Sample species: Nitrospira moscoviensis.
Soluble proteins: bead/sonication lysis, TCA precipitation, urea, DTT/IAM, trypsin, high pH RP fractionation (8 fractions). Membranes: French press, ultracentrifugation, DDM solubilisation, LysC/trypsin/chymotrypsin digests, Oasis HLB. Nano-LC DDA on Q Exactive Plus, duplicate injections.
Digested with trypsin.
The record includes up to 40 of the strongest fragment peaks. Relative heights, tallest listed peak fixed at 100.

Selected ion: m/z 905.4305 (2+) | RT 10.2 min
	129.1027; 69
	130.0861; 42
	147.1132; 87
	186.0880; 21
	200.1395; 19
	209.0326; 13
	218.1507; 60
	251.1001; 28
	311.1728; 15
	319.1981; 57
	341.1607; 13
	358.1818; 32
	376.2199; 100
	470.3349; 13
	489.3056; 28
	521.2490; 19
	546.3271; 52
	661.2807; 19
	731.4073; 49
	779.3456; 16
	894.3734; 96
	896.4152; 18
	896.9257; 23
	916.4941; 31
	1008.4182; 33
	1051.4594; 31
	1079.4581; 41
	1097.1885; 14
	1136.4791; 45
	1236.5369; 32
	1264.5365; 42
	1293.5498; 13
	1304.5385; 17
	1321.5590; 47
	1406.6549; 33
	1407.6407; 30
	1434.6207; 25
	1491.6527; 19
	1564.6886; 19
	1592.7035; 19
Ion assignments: {"y1": 147.1132, "y2": 218.1507, "y3": 319.1981, "y4": 376.2199, "y5": 489.3056, "y6": 546.3271, "y8": 731.4073, "y10": 916.4941, "b3": 358.1818, "b4": 521.2490, "b7": 779.3456, "b8": 894.3734, "b9": 1008.4182, "b10": 1079.4581, "b11": 1136.4791, "b12": 1264.5365, "b13": 1321.5590, "b13(2+)": 661.2807, "b15": 1491.6527, "b16": 1592.7035, "y1-H2O": 129.1027, "y1-NH3": 130.0861, "y2-H2O": 200.1395, "b3-NH3": 341.1607, "b13-NH3": 1304.5385, "a10": 1051.4594, "a12": 1236.5369, "precursor-NH3(2+)": 896.9257, "int. NA": 186.0880}
Possible peptides:
  SNRYGSNDNAGQGLGTAK (0.99)
Modifications: none
Calculated monoisotopic mass: 1808.8402 Da
Share of listed intensity explained: 84%
Backbone bonds with an ion: 13 of 17
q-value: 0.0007
Source protein: Alginate export domain-containing protein (NITMOv2_4425, A0A0K2GIM6)
Protein's organism: Nitrospira moscoviensis
Neutral mass: 1808.846 Da
Termini: one end was not made by the enzyme